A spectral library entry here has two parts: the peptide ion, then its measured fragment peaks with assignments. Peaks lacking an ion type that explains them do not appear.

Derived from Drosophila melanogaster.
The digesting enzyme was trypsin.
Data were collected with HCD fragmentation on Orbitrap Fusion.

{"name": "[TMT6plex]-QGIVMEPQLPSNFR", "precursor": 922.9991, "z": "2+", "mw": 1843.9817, "mzs": [112.09, 120.08, 158.09, 175.12, 198.12, 226.12, 230.17, 261.09, 281.12, 299.13, 305.16, 322.19, 330.23, 339.20, 358.23, 387.25, 415.25, 419.20, 446.20, 500.34, 528.33, 599.41, 603.29, 620.31, 627.40, 716.37, 730.45, 733.40, 758.44, 859.49, 887.48, 913.99, 914.48, 940.50, 941.48, 958.51, 984.54, 1069.54, 1084.60, 1087.55, 1112.60, 1197.68, 1218.59, 1225.68, 1317.66, 1430.74, 1487.77], "intensities": [3, 3, 5, 22, 3, 20, 52, 3, 4, 9, 4, 5, 26, 9, 33, 3, 42, 9, 7, 32, 51, 7, 24, 30, 45, 6, 4, 8, 32, 11, 63, 4, 7, 3, 12, 100, 3, 3, 6, 15, 20, 3, 28, 8, 33, 7, 39], "ann": ["R-NH3 immonium", "F immonium", "y1-NH3", "y1", "int(PQ-CO)", "int(PQ)", "cleaved tag", "int(ME)", "int(PSN-H2O)", "int(PSN)", "y2-NH3", "y2", "a1", "int(PQL)", "b1", "a2", "b2", "y3-NH3", "int(PSNF)", "a3", "b3", "a4", "y5-NH3", "y5", "b4", "y6-NH3", "a5", "y6", "b5", "a6", "b6", "parent-H2O(2+)", "parent-NH3(2+)", "y8-H2O", "y8-NH3", "y8", "b7", "y9-H2O", "a8", "y9", "b8", "a9", "y10", "b9", "y11", "y12", "y13"]}
P(correct): 0.99